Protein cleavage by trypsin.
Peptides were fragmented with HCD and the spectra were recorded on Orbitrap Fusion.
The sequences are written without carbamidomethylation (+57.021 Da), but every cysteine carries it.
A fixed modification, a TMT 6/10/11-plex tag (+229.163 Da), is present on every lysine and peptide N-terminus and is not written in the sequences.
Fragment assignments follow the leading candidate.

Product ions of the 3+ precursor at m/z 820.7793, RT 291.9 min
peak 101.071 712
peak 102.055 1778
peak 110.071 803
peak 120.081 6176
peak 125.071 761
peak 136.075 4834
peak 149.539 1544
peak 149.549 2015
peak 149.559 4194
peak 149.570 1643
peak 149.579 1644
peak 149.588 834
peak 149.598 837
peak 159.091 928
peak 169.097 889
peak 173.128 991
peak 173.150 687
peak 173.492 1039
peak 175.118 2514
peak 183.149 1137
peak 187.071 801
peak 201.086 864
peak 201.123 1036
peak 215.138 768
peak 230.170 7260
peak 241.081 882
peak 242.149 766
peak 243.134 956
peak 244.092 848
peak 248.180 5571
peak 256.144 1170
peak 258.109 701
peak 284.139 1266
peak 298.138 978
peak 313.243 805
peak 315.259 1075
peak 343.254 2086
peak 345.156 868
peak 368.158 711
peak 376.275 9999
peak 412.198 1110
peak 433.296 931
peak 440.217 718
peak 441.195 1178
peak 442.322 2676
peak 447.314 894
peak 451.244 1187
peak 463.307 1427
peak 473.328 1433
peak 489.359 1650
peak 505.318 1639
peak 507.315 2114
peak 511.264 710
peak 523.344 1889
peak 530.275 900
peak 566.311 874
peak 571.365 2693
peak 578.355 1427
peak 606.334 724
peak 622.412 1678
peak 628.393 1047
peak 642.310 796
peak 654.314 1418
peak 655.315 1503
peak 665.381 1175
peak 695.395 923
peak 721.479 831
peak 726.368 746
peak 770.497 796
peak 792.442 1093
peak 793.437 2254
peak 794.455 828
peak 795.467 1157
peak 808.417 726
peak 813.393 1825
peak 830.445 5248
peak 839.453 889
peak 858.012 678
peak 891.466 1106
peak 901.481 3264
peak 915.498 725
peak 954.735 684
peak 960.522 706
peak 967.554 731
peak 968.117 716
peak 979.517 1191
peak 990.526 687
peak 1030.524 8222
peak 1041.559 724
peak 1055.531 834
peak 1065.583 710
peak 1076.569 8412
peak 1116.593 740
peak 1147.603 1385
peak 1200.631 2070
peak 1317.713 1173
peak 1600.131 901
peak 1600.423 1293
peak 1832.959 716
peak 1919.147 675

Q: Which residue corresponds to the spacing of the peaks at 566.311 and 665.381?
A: The peaks are 99.070 apart, matching valine (V) with residue mass 99.068.

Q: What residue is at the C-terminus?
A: R (arginine).

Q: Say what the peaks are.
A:
ion	m/z
imm(Q)	101.071
imm(E)	102.055
imm(F)	120.081
imm(W)	159.091
y_1	175.118
cleaved tag	230.170
int GLA	242.149
a_1	315.259
b_1	343.254
int PWQ	412.198
b_2	442.322
int PWQV	511.264
y_8-NH3²⁺	530.275
y_4	566.311
b_3	571.365
int PWQVM	642.310
y_5	665.381
y_6	793.437
b_6	830.445
b_7	901.481
y_7	979.517
b_8	1030.524
y_8	1076.569
y_9	1147.603
b_10	1200.631
y_11	1317.713

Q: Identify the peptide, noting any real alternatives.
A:
1) IVEGSDAEIGLAPWQVMIFR (prob. 0.99)

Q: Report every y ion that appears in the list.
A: y1, y4, y5, y6, y7, y8, y9 and y11.

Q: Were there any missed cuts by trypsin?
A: No, none.

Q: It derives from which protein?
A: Prothrombin (F2, Q19AZ8), residues 365 to 384 (shared; other genes: 7).

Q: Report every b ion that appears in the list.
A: b1, b2, b3, b6, b7, b8 and b10.